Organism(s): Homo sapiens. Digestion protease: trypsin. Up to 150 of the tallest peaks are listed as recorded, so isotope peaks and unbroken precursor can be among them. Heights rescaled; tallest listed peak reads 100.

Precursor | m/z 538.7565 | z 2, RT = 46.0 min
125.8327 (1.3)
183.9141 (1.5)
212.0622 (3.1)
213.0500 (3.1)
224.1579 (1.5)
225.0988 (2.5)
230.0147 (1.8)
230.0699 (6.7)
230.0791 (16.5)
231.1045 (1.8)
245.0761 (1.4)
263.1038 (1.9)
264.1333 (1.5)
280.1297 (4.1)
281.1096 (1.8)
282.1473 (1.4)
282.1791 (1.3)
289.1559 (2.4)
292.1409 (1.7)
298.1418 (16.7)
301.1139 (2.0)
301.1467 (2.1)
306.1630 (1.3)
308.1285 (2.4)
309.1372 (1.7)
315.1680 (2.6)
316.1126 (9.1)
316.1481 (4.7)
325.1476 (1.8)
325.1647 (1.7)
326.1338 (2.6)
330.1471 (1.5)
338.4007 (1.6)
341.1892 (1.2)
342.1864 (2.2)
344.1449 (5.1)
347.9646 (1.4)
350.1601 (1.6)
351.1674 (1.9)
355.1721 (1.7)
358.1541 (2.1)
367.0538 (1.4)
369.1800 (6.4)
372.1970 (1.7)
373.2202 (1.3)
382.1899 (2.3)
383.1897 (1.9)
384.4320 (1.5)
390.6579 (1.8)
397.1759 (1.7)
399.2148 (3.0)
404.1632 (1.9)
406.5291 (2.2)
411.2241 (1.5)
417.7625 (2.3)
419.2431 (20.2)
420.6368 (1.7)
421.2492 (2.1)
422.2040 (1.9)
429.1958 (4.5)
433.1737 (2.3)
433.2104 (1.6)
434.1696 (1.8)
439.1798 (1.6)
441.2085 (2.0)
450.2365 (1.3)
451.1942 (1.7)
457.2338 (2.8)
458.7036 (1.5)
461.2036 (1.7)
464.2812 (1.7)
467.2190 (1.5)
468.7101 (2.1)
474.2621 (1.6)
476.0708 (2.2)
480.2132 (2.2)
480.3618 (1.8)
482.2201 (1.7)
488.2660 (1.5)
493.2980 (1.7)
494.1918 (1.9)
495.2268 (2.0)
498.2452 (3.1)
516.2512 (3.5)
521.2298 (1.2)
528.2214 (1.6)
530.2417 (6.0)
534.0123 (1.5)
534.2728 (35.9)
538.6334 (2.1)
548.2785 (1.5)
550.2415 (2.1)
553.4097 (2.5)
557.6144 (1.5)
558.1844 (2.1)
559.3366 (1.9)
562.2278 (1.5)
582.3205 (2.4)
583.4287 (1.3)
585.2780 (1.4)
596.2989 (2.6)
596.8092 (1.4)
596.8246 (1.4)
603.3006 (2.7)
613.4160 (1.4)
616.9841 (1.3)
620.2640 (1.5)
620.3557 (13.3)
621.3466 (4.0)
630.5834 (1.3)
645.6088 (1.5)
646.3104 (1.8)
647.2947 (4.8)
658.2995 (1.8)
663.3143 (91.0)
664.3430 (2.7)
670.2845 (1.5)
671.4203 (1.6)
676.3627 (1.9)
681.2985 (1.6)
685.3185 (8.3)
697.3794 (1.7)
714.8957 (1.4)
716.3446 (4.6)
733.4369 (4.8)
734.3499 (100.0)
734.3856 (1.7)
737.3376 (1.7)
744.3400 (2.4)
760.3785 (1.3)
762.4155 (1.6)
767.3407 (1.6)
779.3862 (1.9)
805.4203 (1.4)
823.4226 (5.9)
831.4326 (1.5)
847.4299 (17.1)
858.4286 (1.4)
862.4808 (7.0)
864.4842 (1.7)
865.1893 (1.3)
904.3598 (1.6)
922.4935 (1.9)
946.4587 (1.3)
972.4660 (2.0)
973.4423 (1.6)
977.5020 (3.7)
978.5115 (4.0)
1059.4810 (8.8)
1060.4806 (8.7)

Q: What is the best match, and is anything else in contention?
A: DNLAEDIMR - confident

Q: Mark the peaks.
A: b2-17 213.0500 | b2 230.0791 | int(ED) 245.0761 | y2 306.1630 | a3 315.1680 | int(AED) 316.1126 | b3-18 325.1476 | b3-17 326.1338 | b4-17 397.1759 | y3 419.2431 | int(LAED) 429.1958 | y4-18 516.2512 | prec-17^2 530.2417 | y4 534.2728 | y5 663.3143 | y6-18 716.3446 | y6 734.3499 | y7 847.4299

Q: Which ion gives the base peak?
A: m/z 734.3499 represents y6, namely the last 6 residues (AEDIMR), charge 1+.

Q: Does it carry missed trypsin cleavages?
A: Missed sites: 0.